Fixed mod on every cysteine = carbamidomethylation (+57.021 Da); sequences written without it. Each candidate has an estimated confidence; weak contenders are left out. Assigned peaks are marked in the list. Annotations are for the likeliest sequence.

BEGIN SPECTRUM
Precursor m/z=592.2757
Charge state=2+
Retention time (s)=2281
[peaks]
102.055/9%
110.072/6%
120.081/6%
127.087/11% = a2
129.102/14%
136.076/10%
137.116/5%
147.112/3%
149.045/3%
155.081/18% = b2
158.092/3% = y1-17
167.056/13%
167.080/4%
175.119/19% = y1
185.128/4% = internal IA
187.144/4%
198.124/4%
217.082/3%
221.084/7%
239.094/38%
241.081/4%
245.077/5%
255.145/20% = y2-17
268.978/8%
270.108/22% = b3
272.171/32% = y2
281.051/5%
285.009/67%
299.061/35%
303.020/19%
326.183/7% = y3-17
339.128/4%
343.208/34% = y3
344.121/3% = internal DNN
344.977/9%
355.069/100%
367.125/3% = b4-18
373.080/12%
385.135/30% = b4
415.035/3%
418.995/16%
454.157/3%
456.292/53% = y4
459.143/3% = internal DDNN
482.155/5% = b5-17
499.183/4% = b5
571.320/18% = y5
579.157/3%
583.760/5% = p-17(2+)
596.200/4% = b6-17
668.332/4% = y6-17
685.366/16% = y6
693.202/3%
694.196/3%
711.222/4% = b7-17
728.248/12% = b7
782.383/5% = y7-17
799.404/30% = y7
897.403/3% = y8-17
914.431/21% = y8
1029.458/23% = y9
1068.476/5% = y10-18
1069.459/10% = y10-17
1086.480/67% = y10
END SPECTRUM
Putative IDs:
  PGDDNNDIAPR (prob. 0.99)
Theoretical neutral mass: 1182.5265 Da
Mass error: +8.7 ppm
Share of listed intensity explained: 54%
Species: Homo sapiens
Precursor neutral mass: 1182.537 Da
Order taken from the database: none

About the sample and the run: The biological material was derived from Homo sapiens. FFPE punches deparaffinized, lysed in SDS/DTT, mixed with heavy super-SILAC lysate of five breast cell lines, FASP trypsin digestion, peptide fractionation into about six fractions, LC-MS/MS on Q Exactive. Recorded for this sample: material: breast tumour tissue (FFPE) spiked with super-SILAC mix. Fragmentation type: HCD.